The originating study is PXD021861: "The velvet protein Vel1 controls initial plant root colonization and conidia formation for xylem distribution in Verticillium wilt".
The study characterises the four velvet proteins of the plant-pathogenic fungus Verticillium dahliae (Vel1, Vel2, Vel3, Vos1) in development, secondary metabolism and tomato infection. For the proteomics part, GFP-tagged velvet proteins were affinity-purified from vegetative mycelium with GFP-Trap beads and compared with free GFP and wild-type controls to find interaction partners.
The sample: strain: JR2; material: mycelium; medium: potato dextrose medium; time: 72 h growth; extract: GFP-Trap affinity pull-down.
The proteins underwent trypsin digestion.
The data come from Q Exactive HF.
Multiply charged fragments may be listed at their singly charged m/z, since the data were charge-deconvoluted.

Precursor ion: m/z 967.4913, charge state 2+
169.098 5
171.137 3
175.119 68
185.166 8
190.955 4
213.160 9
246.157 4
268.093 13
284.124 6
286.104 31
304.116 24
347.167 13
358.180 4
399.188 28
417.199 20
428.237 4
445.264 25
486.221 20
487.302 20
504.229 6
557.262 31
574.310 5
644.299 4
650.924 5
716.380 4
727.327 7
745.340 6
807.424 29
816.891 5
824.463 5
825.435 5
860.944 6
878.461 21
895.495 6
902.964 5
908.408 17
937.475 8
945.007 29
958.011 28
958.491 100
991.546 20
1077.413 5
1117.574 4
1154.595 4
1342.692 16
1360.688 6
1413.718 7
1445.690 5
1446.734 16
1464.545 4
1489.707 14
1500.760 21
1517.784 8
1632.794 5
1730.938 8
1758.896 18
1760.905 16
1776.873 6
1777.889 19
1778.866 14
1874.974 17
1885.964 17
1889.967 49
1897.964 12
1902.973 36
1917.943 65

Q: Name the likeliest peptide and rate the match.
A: [Acetyl]-SSSLSASTYLAHIENRR
Match confidence: firm

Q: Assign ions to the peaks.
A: y1 at 175.119, b3-H2O at 286.104, b3 at 304.116, b4-H2O at 399.188, b4 at 417.199, y3-NH3 at 428.237, y3 at 445.264, b5-H2O at 486.221, b5 at 504.229, b6-H2O at 557.262, y4 at 574.310, b7-H2O at 644.299, b8-H2O at 745.340, y6-NH3 at 807.424, y6 at 824.463, y7-NH3 at 878.461, y7 at 895.495, y16++ at 902.964, b9-H2O at 908.408, p-H2O++ at 958.491, y8-NH3 at 991.546, y9-NH3 at 1154.595, y11-NH3 at 1342.692, b13 at 1360.688, y12-NH3 at 1413.718, b14 at 1489.707, y13-NH3 at 1500.760, y13 at 1517.784